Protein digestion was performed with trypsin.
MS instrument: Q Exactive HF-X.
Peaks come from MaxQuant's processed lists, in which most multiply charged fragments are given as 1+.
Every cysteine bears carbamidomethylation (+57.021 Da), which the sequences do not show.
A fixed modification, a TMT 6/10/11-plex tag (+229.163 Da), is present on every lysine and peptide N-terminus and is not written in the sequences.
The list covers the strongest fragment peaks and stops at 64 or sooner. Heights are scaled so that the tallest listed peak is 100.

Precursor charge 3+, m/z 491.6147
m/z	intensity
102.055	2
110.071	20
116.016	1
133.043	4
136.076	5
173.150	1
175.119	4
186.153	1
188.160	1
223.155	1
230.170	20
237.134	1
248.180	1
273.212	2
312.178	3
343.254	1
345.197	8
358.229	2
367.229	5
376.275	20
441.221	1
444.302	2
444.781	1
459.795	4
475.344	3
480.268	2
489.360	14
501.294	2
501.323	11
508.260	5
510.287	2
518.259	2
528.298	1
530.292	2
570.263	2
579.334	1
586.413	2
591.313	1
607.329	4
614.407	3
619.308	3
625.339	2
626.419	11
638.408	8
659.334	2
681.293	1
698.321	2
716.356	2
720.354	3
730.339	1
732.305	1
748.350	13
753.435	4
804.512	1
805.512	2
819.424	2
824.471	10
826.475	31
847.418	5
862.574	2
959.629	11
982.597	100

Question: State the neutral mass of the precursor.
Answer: Applying (m/z − 1.00728) × 3 yields 1471.822 Da.

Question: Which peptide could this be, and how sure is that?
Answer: QCTEVHLK (0.99)

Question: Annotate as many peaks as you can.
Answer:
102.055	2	immonium E
110.071	20	immonium H
116.016	1	?
133.043	4	immonium C(cam)
136.076	5	?
173.150	1	?
175.119	4	?
186.153	1	?
188.160	1	?
223.155	1	?
230.170	20	intact tag
237.134	1	?
248.180	1	?
273.212	2	?
312.178	3	?
343.254	1	?
345.197	8	?
358.229	2	b1
367.229	5	?
376.275	20	y1
441.221	1	?
444.302	2	?
444.781	1	?
459.795	4	?
475.344	3	?
480.268	2	?
489.360	14	y2
501.294	2	?
501.323	11	?
508.260	5	?
510.287	2	?
518.259	2	b2
528.298	1	?
530.292	2	?
570.263	2	?
579.334	1	?
586.413	2	?
591.313	1	a3
607.329	4	?
614.407	3	?
619.308	3	b3
625.339	2	?
626.419	11	y3
638.408	8	?
659.334	2	?
681.293	1	?
698.321	2	?
716.356	2	?
720.354	3	a4
730.339	1	b4-H2O
732.305	1	?
748.350	13	b4
753.435	4	?
804.512	1	?
805.512	2	?
819.424	2	a5
824.471	10	?
826.475	31	?
847.418	5	b5
862.574	2	?
959.629	11	?
982.597	100	?

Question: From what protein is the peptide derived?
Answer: Protein argonaute-2 (AGO2, Q9UKV8), residues 461 to 468.